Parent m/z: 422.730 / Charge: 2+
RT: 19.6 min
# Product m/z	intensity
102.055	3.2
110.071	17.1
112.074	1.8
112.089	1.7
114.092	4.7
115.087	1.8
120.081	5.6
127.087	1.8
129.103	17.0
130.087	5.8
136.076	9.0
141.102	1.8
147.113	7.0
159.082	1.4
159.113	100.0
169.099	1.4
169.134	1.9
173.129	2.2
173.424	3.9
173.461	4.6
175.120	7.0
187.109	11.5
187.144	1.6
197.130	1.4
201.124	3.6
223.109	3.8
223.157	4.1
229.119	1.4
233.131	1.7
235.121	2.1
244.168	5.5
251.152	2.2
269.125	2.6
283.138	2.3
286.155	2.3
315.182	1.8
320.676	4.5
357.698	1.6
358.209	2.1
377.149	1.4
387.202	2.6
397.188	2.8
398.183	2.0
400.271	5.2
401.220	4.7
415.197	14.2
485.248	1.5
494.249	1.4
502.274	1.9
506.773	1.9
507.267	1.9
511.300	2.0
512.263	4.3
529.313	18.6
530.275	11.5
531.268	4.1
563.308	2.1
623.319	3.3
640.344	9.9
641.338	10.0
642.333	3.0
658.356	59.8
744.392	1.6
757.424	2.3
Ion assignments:
y1+ +K: 147.113
y2+ +P: 244.168
y3+ +R: 400.271
y4+ +E: 529.313
y5+ +E: 658.356
y6+ +V: 757.424
b2+ +SV: 187.109
y1-H2O+: 129.103
y1-NH3+: 130.087
y4-H2O+: 511.300
y5-H2O+: 640.344
y5-H2O++: 320.676
b2-H2O+: 169.099
a2+: 159.113
int(VE-CO): 201.124
int(VE): 229.119
int(ER): 286.155
int(EER-H2O): 397.188
int(EER): 415.197
imm. E: 102.055
imm. R-NH3: 112.089
Candidate: SVEERPK
Match probability: 0.99
Calculated monoisotopic mass: 843.4450 Da; Matched intensity: 65%; Bond coverage: 6 of 6; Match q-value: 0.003; Source protein: Phenylalanine--tRNA ligase alpha subunit (pheS, Q8RHB4); Residues: 50-56; Species: Fusobacterium nucleatum; Precursor neutral mass: 843.445 Da; Peptide ends: one end was not made by the enzyme; Residues the ladder does not order: none

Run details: Organism: Fusobacterium nucleatum subsp. nucleatum ATCC 23726. Sample details: strain: ATCC 23726. For digestion, trypsin was used. Fragmentation: HCD; instrument: Orbitrap Fusion.